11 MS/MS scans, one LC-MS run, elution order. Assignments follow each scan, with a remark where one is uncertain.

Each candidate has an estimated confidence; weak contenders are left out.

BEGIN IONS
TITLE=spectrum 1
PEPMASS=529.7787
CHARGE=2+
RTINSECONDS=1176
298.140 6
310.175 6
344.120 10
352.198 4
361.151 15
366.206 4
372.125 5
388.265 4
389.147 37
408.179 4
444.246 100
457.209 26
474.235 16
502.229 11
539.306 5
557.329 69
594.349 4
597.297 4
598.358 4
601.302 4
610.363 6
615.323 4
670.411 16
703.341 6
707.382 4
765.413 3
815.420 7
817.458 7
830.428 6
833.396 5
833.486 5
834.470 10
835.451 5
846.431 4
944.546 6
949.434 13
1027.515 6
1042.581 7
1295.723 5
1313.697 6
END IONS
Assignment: [Glu->pyro-Glu]-ENYLLPEAK (confidence 70%)
Peak identities: {"298.14": "int PEA", "361.15": "a3", "372.13": "b3-NH3", "389.15": "b3", "444.25": "y4", "474.24": "a4", "502.23": "b4", "557.33": "y5", "597.30": "b5-H2O", "615.32": "b5", "670.41": "y6", "833.49": "y7"}

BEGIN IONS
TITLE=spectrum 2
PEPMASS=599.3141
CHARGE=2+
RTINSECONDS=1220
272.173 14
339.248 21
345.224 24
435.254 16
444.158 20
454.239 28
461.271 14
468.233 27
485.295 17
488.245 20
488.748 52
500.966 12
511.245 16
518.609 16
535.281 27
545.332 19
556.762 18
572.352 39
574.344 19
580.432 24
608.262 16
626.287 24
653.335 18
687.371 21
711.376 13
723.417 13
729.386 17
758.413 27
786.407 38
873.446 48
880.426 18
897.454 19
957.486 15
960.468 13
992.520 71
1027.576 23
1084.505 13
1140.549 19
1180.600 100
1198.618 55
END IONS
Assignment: none found

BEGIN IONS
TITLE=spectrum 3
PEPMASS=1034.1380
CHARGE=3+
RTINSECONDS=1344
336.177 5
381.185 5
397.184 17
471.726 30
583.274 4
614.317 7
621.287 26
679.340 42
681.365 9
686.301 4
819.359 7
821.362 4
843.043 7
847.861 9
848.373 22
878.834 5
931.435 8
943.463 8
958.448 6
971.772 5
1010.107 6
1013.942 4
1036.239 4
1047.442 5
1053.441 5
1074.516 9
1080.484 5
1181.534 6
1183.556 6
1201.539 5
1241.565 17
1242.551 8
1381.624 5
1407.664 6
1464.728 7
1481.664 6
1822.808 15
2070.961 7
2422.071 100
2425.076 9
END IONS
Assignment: GLP[Oxidation]GP[Oxidation]PGAP[Oxidation]GPQGFQGPP[Oxidation]GEP[Oxidation]GEP[Oxidation]GASGPMGPR (confidence 20%); alternatively GLP[Oxidation]GPP[Oxidation]GAP[Oxidation]GPQGFQGP[Oxidation]PGEP[Oxidation]GEP[Oxidation]GASGPMGPR (confidence 20%)
The fragments leave the site open.
Peak identities, taking the likeliest candidate: {"471.73": "y10²⁺", "614.32": "y6", "621.29": "y13²⁺", "679.34": "b8", "819.36": "y17²⁺", "847.86": "y18²⁺", "1013.94": "y21²⁺", "1074.52": "b12", "1241.57": "y13", "1822.81": "y19", "2422.07": "y25"}

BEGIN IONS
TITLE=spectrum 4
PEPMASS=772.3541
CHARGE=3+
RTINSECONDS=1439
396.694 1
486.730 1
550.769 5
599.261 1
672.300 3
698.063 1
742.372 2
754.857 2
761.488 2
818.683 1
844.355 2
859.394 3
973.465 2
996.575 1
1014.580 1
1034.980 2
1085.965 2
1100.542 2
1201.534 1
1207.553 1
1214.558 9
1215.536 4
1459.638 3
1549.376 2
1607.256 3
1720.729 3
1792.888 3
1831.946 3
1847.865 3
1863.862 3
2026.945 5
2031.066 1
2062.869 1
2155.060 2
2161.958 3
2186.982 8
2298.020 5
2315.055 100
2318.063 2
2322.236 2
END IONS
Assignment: KC[Carbamidomethyl]YFPYLENGYN[Deamidated]QNYGRK (confidence 25%); alternatively KC[Carbamidomethyl]YFPYLENGYNQN[Deamidated]YGRK (confidence 20%); alternatively KC[Carbamidomethyl]YFPYLENGYNQ[Deamidated]NYGRK (confidence 10%); alternatively KC[Carbamidomethyl]YFPYLEN[Deamidated]GYNQNYGRK (confidence 5%)
The fragments leave the site open.
Peak identities, taking the likeliest candidate: {"486.73": "b7²⁺", "550.77": "y9²⁺", "599.26": "b4", "672.30": "y11²⁺", "859.39": "b6", "1214.56": "y10", "1215.54": "b9", "1863.86": "y15", "2026.95": "y16", "2186.98": "y17", "2315.06": "prec"}

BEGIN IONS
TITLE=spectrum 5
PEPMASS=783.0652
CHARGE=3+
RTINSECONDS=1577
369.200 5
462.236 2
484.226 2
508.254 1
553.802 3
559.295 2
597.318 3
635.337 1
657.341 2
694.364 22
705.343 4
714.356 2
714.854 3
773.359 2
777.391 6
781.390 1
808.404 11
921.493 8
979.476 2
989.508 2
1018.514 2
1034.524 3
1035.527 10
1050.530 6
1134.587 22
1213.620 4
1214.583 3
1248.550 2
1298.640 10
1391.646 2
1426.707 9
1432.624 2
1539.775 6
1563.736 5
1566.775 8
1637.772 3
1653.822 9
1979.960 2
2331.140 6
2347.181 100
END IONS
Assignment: EGAIHREELVYELNPLDH[Carbamidomethyl]R (confidence 70%)
Peak identities: {"369.20": "y2", "484.23": "y3", "508.25": "b5", "559.30": "b10-NH3²⁺", "597.32": "y4", "694.36": "y5", "705.34": "b12-NH3²⁺", "777.39": "prec-NH3³⁺", "808.40": "y6", "921.49": "y7", "1018.51": "b9-NH3", "1035.53": "b9", "1050.53": "y8", "1134.59": "b10", "1213.62": "y9", "1426.71": "b12", "1539.78": "b13", "1653.82": "b14", "2347.18": "prec"}

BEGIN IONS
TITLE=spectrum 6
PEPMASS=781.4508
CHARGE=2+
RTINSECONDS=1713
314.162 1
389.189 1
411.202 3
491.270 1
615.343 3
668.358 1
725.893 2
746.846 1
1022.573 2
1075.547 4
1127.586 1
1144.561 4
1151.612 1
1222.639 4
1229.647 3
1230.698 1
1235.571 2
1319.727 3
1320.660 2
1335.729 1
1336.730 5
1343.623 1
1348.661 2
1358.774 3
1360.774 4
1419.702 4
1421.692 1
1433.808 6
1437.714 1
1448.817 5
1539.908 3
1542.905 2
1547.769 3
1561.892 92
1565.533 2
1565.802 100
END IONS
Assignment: no peptide assigned

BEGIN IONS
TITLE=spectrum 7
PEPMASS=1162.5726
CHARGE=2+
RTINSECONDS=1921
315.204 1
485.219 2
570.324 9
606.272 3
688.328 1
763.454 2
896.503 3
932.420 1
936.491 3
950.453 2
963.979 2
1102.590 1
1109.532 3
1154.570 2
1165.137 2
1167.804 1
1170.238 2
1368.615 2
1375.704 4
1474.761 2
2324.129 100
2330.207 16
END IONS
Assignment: SSNIGNNYVSWYQQLPGTAPK (confidence 90%)
Peak identities: {"315.20": "y3", "570.32": "y6", "932.42": "b9-NH3", "1102.59": "y10", "1375.70": "y12", "1474.76": "y13", "2324.13": "prec"}

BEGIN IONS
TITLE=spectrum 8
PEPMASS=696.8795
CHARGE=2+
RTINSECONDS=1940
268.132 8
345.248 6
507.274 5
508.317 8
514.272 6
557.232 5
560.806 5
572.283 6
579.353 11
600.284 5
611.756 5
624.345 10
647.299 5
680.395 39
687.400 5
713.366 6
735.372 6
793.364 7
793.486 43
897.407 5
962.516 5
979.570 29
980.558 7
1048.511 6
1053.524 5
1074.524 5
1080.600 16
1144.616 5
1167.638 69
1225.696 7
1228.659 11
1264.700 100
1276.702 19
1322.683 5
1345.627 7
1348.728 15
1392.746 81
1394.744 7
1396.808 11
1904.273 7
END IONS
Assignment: [Carbamidomethyl]-APSTWLTAYVVK (confidence 85%)
Peak identities: {"345.25": "y3", "508.32": "y4", "572.28": "a5", "579.35": "y5", "600.28": "b5", "624.35": "y11-NH3²⁺", "680.40": "y6", "713.37": "b6", "793.49": "y7", "962.52": "y8-NH3", "979.57": "y8", "1048.51": "b9", "1080.60": "y9", "1167.64": "y10", "1228.66": "b11-H2O", "1264.70": "y11"}

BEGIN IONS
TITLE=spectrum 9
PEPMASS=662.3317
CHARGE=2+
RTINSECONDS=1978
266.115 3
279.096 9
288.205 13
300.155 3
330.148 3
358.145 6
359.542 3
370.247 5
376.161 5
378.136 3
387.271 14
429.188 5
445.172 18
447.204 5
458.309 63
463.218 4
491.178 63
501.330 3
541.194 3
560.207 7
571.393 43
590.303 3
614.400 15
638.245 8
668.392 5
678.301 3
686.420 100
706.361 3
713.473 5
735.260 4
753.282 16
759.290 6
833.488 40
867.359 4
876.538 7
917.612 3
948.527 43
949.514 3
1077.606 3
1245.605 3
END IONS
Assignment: ET[Dehydrated]YDFDIAVLR (confidence 55%); alternatively E[Dehydrated]TYDFDIAVLR (confidence 35%)
The fragments leave the site open.
Peak identities, taking the likeliest candidate: {"279.10": "int YD", "288.21": "y2", "300.16": "int DIA", "370.25": "y3-NH3", "387.27": "y3", "458.31": "y4", "491.18": "b4", "541.19": "int YDFD", "571.39": "y5", "638.25": "b5", "686.42": "y6", "735.26": "b6-H2O", "833.49": "y7"}

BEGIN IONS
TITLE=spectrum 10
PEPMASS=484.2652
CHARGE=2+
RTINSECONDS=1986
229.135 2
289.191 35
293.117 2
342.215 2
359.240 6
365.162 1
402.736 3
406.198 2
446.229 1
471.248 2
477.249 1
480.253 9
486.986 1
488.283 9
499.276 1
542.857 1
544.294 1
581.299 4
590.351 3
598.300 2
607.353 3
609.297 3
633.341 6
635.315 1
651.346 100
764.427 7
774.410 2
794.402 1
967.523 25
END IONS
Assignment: none found

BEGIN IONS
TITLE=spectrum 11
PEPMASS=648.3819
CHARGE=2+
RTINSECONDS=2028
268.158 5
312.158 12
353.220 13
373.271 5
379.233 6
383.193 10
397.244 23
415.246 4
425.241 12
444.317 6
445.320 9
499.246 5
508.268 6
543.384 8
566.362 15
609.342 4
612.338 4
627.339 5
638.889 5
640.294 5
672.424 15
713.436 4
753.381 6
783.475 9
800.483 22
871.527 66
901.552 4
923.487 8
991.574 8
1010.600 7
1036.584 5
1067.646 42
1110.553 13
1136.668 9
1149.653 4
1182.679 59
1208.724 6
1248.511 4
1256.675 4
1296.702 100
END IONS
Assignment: LDT[Dehydrated]LAQEVALLK (confidence 85%)
Peak identities: {"312.16": "b3", "383.19": "int DT[Dehydrated]LA", "397.24": "a4", "425.24": "b4", "444.32": "y4", "543.38": "y5", "672.42": "y6", "753.38": "b7", "783.48": "y7-NH3", "800.48": "y7", "871.53": "y8", "923.49": "b9", "1036.58": "b10", "1067.65": "y10", "1149.65": "b11", "1182.68": "y11"}

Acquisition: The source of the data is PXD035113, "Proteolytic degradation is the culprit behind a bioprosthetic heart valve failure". The biological source of the sample is Homo sapiens. The proteins underwent trypsin digestion. MS instrument: maXis.